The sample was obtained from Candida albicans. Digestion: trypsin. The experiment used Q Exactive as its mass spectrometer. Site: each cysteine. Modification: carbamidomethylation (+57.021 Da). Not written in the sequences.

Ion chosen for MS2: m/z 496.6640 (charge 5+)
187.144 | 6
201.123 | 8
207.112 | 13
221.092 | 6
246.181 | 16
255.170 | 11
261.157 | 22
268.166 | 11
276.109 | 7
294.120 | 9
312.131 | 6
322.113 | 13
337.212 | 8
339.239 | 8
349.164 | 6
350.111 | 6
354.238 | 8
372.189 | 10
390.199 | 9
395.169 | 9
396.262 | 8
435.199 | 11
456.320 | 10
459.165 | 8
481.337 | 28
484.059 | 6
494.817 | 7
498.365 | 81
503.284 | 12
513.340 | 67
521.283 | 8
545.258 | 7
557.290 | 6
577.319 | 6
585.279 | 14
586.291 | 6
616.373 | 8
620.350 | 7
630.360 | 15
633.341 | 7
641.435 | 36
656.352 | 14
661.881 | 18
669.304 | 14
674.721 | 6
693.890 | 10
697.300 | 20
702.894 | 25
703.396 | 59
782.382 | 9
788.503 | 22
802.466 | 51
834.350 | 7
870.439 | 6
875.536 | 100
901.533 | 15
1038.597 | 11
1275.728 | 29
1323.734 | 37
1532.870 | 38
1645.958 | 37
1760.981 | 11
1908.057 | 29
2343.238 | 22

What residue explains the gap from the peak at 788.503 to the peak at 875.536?
For a gap of 87.033, the match is serine (S), with residue mass 87.032.

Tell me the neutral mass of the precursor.
That works out to 2478.284 Da: (m/z − 1.00728) × 5.

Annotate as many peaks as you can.
  246.18 y2 +VK
  456.32 y4 +PI
  513.34 y5 +G
  641.44 y6 +K
  788.50 y7 +F
  875.54 y8 +S
  494.82 y9²⁺ +L
  1275.73 y12 +GET
  702.89 y13²⁺ +E
  1532.87 y14 +K
  1645.96 y15 +L
  1760.98 y16 +D
  1908.06 y17 +F
  459.17 b4
  834.35 b7 +IFD
  693.89 y13-H2O²⁺
  395.17 b4-CH4SO
  268.17 internal GPI
  294.12 internal SSH-H2O
  312.13 internal SSH
  396.26 internal KGPI

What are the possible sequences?
M(ox)SSHIFDLKEGETLSFKGPIVK [very strong, 98%]

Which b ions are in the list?
b4 and b7.

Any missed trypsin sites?
2 left uncut: after K9 and K17.

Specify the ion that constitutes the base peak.
The peak at m/z 875.536 is y8: the last 8 residues (SFKGPIVK), charge 1+.

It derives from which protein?
NADH-cytochrome b5 reductase 2 (MCR1, Q59M70), residues 130 to 151.